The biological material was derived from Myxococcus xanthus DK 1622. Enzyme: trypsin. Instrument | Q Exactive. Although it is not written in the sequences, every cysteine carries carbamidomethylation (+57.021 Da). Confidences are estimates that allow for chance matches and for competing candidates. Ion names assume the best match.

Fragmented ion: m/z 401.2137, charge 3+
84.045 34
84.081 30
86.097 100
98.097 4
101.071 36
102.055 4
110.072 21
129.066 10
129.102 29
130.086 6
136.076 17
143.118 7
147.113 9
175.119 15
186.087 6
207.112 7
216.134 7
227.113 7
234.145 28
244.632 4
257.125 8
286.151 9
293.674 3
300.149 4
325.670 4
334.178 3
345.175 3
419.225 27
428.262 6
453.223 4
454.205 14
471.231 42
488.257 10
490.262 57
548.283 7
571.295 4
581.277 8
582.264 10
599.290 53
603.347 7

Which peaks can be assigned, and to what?
y(1)+ at 147.113, y(2)+ at 234.145, y(4)+ at 419.225, y(5)+ at 490.262, y(6)+ at 603.347, b(4)+ at 471.231, b(5)+ at 599.290, b(5)++ at 300.149, y(1)-H2O+ at 129.102, y(1)-NH3+ at 130.086, y(2)-H2O+ at 216.134, y(3)-NH3+ at 345.175, b(4)-H2O+ at 453.223, b(4)-NH3+ at 454.205, b(4)-H2O++ at 227.113, b(5)-H2O+ at 581.277, b(5)-NH3+ at 582.264, a(1)+ at 101.071, a(5)+ at 571.295, int(AG) at 129.066, int(GQ) at 186.087, int(AGQ) at 257.125, Q-NH3 immonium at 84.045, K-NH3 immonium at 84.081, L/I immonium at 86.097

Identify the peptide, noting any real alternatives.
QRADQIAGQSK (0.99)

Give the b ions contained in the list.
b4 and b5.

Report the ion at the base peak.
m/z 86.097, ion L/I immonium, the immonium ion of leucine or isoleucine.

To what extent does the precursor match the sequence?
That is an error of -1.5 ppm, since the calculated m/z is 401.2143.